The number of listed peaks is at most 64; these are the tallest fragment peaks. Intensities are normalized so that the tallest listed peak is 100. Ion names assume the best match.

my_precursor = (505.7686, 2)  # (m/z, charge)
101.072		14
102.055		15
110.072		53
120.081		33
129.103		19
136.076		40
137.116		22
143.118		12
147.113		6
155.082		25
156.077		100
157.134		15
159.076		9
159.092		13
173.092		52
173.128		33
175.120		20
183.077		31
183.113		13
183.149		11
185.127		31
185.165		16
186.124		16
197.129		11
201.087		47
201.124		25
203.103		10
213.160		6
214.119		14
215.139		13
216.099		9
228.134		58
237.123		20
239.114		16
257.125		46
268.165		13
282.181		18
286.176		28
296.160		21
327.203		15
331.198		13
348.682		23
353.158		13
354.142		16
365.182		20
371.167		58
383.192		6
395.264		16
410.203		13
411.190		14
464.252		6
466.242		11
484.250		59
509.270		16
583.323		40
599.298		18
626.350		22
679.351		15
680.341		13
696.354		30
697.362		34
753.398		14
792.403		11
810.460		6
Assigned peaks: 102.055 [a1]; 110.072 [imm. H]; 156.077 [y1]; 157.134 [internal AL-CO]; 173.092 [a2]; 183.077 [b2-H2O]; 185.127 [internal AL]; 185.165 [internal VI-CO]; 186.124 [internal NV-CO]; 201.087 [b2]; 213.160 [internal VI]; 214.119 [internal NV]; 216.099 [internal NT]; 228.134 [internal LN]; 239.114 [y2-H2O]; 257.125 [y2]; 286.176 [a3]; 296.160 [b3-H2O]; 327.203 [internal LNV]; 353.158 [y3-H2O]; 354.142 [y3-NH3]; 371.167 [y3]; 410.203 [b4-H2O]; 411.190 [b4-NH3]; 466.242 [y4-H2O]; 484.250 [y4]; 509.270 [b5-H2O]; 583.323 [y5]; 679.351 [y6-H2O]; 680.341 [y6-NH3]; 697.362 [y6]
Top candidate: EALNVINTH
Estimated confidence: 0.99
Mods: none; Molecular formula: C43H71N13O15; Precursor mass error: +3.3 ppm; Share of listed intensity explained: 61%; Bonds covered: 7 of 8; Species: Homo sapiens; Precursor neutral mass: 1009.523 Da; Order taken from the database: E1-A2

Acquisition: The sample was obtained from Homo sapiens. Sample conditions: material: formalin-fixed paraffin-embedded tumor tissue; clinical group: diffuse large B-cell lymphoma; mixed: patient tumor and super-SILAC cell line standard; extract: tryptic peptides, strong anion exchange fractionation. Note that fragmentation was by HCD.